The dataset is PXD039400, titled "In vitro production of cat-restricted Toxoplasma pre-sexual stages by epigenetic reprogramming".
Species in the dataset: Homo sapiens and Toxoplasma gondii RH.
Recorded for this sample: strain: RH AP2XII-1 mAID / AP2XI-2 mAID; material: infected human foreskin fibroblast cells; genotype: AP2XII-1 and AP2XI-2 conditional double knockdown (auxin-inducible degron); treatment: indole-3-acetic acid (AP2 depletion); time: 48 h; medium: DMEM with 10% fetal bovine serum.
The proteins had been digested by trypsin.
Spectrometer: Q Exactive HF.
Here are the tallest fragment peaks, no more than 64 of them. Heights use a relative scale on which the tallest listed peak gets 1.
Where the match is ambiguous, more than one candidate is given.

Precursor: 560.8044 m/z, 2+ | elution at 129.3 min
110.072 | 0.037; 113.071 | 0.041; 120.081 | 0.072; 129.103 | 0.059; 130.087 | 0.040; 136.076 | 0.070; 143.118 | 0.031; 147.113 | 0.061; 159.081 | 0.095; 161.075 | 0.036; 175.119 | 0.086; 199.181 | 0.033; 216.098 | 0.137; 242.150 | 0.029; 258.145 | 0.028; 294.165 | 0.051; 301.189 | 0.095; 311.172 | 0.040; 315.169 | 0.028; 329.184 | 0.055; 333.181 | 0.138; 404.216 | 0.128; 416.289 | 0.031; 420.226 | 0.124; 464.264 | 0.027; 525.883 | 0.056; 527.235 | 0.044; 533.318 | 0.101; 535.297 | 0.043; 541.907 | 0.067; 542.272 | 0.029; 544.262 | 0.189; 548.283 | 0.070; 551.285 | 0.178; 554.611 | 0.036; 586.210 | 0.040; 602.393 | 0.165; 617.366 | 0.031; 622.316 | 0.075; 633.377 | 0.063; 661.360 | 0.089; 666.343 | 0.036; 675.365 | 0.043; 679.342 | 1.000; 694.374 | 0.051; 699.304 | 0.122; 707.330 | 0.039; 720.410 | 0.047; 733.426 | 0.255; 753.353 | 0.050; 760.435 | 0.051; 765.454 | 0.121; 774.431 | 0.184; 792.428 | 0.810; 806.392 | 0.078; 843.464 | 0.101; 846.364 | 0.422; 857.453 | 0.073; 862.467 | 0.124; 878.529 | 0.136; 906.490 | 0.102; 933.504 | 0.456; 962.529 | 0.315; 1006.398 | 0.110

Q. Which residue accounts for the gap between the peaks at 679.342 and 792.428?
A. Gap of 113.086 observed, consistent with residue mass 113.084 for leucine or isoleucine (L/I).

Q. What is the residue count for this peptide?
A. A total of 12 residues.

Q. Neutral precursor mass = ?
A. 1119.594 Da, obtained as 2 × (m/z − 1.00728).

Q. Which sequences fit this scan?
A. SAGLLGAFAGEK, probability 99%

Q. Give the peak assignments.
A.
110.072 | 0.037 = unknown; 113.071 | 0.041 = unknown; 120.081 | 0.072 = imm(F); 129.103 | 0.059 = y1-H2O; 130.087 | 0.040 = y1-NH3; 136.076 | 0.070 = unknown; 143.118 | 0.031 = unknown; 147.113 | 0.061 = y1; 159.081 | 0.095 = unknown; 161.075 | 0.036 = unknown; 175.119 | 0.086 = unknown; 199.181 | 0.033 = unknown; 216.098 | 0.137 = b3; 242.150 | 0.029 = internal AGL; 258.145 | 0.028 = y2-H2O; 294.165 | 0.051 = unknown; 301.189 | 0.095 = a4; 311.172 | 0.040 = b4-H2O; 315.169 | 0.028 = y3-H2O; 329.184 | 0.055 = b4; 333.181 | 0.138 = y3; 404.216 | 0.128 = y4; 416.289 | 0.031 = unknown; 420.226 | 0.124 = unknown; 464.264 | 0.027 = unknown; 525.883 | 0.056 = unknown; 527.235 | 0.044 = unknown; 533.318 | 0.101 = unknown; 535.297 | 0.043 = unknown; 541.907 | 0.067 = unknown; 542.272 | 0.029 = unknown; 544.262 | 0.189 = unknown; 548.283 | 0.070 = unknown; 551.285 | 0.178 = y5; 554.611 | 0.036 = unknown; 586.210 | 0.040 = unknown; 602.393 | 0.165 = unknown; 617.366 | 0.031 = unknown; 622.316 | 0.075 = y6; 633.377 | 0.063 = unknown; 661.360 | 0.089 = unknown; 666.343 | 0.036 = unknown; 675.365 | 0.043 = unknown; 679.342 | 1.000 = y7; 694.374 | 0.051 = unknown; 699.304 | 0.122 = unknown; 707.330 | 0.039 = unknown; 720.410 | 0.047 = unknown; 733.426 | 0.255 = unknown; 753.353 | 0.050 = unknown; 760.435 | 0.051 = unknown; 765.454 | 0.121 = unknown; 774.431 | 0.184 = unknown; 792.428 | 0.810 = y8; 806.392 | 0.078 = unknown; 843.464 | 0.101 = unknown; 846.364 | 0.422 = unknown; 857.453 | 0.073 = unknown; 862.467 | 0.124 = unknown; 878.529 | 0.136 = unknown; 906.490 | 0.102 = unknown; 933.504 | 0.456 = unknown; 962.529 | 0.315 = y10; 1006.398 | 0.110 = unknown

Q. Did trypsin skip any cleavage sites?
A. Zero.

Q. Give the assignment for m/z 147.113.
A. m/z 147.113 is y1: the last residue (K), charge 1+.